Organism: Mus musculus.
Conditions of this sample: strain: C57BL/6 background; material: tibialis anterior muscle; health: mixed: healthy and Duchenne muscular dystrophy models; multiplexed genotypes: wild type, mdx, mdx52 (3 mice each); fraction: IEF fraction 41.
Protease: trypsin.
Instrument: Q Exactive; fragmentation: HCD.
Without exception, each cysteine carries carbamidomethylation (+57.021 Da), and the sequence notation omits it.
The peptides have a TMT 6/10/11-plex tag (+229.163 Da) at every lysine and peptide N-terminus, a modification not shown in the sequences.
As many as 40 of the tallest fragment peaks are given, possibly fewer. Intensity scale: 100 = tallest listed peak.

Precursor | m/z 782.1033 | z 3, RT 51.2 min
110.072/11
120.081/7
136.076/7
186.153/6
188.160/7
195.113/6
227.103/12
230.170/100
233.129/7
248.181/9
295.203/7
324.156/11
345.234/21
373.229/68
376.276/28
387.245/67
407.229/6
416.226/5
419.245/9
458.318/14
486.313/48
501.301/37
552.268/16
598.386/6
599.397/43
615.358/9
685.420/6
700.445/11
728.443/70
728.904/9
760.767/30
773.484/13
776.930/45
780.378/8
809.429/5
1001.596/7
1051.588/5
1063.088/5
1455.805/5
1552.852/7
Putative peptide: E(+14.02)ILEPPEIDLDASM(+15.99)RK
Chance of being right: 0.40
Runners-up: other - 0.60
Assignments:
110.072/11 (?)
120.081/7 (?)
136.076/7 (?)
186.153/6 (?)
188.160/7 (?)
195.113/6 (?)
227.103/12 (?)
230.170/100 (tag ion)
233.129/7 (?)
248.181/9 (?)
295.203/7 (?)
324.156/11 (int EPP)
345.234/21 (a1)
373.229/68 (b1)
376.276/28 (y1)
387.245/67 (y5-CH4SO++)
407.229/6 (?)
416.226/5 (?)
419.245/9 (y5++)
458.318/14 (a2)
486.313/48 (b2)
501.301/37 (?)
552.268/16 (int PPEID)
598.386/6 (?)
599.397/43 (b3)
615.358/9 (?)
685.420/6 (?)
700.445/11 (a4)
728.443/70 (b4)
728.904/9 (?)
760.767/30 (p-CH4SO+++)
773.484/13 (y5-CH4SO)
776.930/45 (?)
780.378/8 (?)
809.429/5 (?)
1001.596/7 (y7-CH4SO)
1051.588/5 (b7)
1063.088/5 (?)
1455.805/5 (y11-CH4SO)
1552.852/7 (y12-CH4SO)